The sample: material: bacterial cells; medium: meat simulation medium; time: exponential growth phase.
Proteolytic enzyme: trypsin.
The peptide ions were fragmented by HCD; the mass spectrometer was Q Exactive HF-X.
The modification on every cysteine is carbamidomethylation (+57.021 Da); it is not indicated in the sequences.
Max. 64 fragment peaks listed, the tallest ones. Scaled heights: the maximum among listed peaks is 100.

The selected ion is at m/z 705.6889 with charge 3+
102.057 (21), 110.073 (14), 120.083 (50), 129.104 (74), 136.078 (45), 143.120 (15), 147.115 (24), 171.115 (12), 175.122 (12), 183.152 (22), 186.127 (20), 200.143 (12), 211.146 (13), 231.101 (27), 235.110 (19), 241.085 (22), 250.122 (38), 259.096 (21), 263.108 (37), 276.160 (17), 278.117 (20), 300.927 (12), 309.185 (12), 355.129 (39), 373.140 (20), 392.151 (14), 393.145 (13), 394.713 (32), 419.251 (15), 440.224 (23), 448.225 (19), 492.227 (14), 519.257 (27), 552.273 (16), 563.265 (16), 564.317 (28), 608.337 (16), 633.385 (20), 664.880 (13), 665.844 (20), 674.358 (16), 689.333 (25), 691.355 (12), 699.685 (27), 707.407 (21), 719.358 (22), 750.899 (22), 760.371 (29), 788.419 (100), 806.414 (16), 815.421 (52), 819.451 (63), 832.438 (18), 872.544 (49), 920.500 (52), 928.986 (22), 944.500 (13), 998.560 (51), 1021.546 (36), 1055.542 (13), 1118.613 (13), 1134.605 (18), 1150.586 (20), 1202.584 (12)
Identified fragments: 129.104 y1-H2O, 815.421 y14++, 120.083 immonium F, 355.129 b3-H2O, 760.371 y6, 231.101 a2, 699.685 precursor-H2O+++, 689.333 y5, 147.115 y1, 241.085 b2-H2O, 750.899 y13++, 928.986 y16++, 102.057 a1, 259.096 b2, 665.844 y11++, 373.140 b3, 276.160 y2, 552.273 y4, 806.414 y14-H2O++, 110.073 immonium H, 944.500 y8, 1202.584 y10
Sequences that fit: {"EENIEAVKEEAIAHFEEK": "99%"}
Elemental formula: C92H143N23O34
Calculated mass: 2114.0168 Da
Mass error: +13.3 ppm
Cleavages seen: 12 of 17
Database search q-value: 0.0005
Source protein: Polyribonucleotide nucleotidyltransferase (pnp, A0AAW8RAW8)
Location: 266-283
Organism: Carnobacterium divergens
Order taken from the database: A6-V7, A11-I12, F15-E16